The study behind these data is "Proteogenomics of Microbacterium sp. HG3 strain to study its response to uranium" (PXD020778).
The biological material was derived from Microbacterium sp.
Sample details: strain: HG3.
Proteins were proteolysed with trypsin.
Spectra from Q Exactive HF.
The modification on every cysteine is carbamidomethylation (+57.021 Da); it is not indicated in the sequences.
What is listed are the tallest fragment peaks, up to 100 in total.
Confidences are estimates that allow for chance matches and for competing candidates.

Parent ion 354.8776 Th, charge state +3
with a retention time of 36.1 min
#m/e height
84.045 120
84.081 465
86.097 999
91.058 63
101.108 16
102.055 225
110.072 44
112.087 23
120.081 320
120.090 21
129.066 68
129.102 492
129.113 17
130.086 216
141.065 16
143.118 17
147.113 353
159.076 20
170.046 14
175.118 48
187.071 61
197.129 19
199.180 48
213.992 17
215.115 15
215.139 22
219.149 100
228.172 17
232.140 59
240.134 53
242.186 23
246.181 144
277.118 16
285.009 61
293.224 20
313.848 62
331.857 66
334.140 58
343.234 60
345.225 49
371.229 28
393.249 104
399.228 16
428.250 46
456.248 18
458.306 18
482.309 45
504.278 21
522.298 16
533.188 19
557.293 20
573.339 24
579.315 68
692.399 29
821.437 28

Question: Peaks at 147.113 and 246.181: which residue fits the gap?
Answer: Observed 99.068, residue mass 99.068, matched to valine (V).

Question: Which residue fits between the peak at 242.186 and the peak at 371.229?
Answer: The gap equals 129.043 and corresponds to glutamate (E), which has a residue mass of 129.043.

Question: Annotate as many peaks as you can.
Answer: imm. E-H2O = 84.045, imm. K-NH3 = 84.081, imm. L/I = 86.097, imm. K = 101.108, imm. E = 102.055, imm. F = 120.081, y1-H2O+ = 129.102, y1-NH3+ = 130.086, y1+ = 147.113, internal-GE-CO = 159.076, internal-GE = 187.071, y3++ = 197.129, y2-H2O+ = 228.172, b2+ = 242.186, y2+ = 246.181, internal-EF = 277.118, internal-GEF = 334.140, a3+ = 343.234, b3+ = 371.229, y3+ = 393.249, internal-KELG = 428.250, y4-H2O+ = 504.278, y5+ = 579.315, y6+ = 692.399, y7+ = 821.437

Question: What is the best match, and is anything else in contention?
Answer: LKELGEFVK (prob. 0.99)

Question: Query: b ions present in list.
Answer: b2 and b3.

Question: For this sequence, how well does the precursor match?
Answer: The error is -1.1 ppm relative to the theoretical m/z of 354.8780.